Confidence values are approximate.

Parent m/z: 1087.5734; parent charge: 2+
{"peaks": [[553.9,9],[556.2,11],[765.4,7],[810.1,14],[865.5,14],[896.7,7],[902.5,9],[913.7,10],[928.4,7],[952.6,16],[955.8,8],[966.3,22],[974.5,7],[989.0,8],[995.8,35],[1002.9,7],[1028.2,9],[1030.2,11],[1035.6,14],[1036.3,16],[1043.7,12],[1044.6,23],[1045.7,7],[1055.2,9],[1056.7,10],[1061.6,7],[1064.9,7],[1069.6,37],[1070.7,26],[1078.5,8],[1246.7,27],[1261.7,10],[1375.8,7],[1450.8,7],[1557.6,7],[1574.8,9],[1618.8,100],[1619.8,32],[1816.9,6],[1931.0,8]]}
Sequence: PSSVGQPFQGAYLEINKNPK
ID confidence: 0.90
Formula: C98H152N26O30 | Matched intensity: 53% | Cleavages seen: 8 of 19 | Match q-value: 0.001 | Protein match: Unconventional myosin-Ib (MYO1B, A0A8C0YZX8) | Residues: 987-1006 | Cleavage: one end was not made by the enzyme | Stretches of unproven order: P1-S2, S3-V4, G5-Q6, P7-Q9, G10-A11, Y12-I15, N16-K17, P19-K20
Fragment matches: b6 556.2, y14(2+) 810.1, y16(2+) 902.5, b9 928.4, b18(2+) 966.3, y18(2+) 995.8, y19-18(2+) 1030.2, b11 1056.7, p-18(2+) 1078.5, y11 1246.7, b15-17 1557.6, b15 1574.8, y14 1618.8, y14 M+1 1619.8, b17 1816.9, b18 1931.0

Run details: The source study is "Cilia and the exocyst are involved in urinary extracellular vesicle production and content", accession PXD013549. Biological source: Canis lupus familiaris. Sample details: strain: MDCK; material: extracellular vesicles from conditioned medium; medium: MEM with 5% exosome-depleted FBS; extract: ultracentrifugation pellet, tryptic digest. The sample was digested using trypsin. Measured on LTQ Orbitrap Elite. Low-resolution MS/MS; allow 0.5 m/z on fragment masses.